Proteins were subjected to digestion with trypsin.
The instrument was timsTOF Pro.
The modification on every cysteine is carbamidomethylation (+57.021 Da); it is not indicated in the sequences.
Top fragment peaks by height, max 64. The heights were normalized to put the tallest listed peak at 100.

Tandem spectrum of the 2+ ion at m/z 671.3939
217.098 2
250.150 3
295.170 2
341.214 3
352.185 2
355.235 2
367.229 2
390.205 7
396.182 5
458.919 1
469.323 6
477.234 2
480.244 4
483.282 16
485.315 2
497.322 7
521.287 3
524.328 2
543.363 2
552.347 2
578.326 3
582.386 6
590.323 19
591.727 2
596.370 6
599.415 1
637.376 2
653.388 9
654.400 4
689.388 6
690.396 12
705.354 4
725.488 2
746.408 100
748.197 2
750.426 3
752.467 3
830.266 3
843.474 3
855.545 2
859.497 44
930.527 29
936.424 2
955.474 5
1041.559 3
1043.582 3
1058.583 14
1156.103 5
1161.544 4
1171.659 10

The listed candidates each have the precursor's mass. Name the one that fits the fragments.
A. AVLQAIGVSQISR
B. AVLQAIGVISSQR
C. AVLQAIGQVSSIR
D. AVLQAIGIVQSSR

Choose B, AVLQAIGVISSQR.

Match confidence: firm, 99%
Ion assignments: {"VLQ internal": 341.21, "y3+": 390.21, "y4+": 477.23, "b5+": 483.28, "y10-NH3++": 521.29, "y5+": 590.32, "b6+": 596.37, "b7+": 653.39, "y6+": 689.39, "y7+": 746.41, "b8+": 752.47, "y8+": 859.50, "y9+": 930.53, "y10-NH3+": 1041.56, "y10+": 1058.58, "y11+": 1171.66}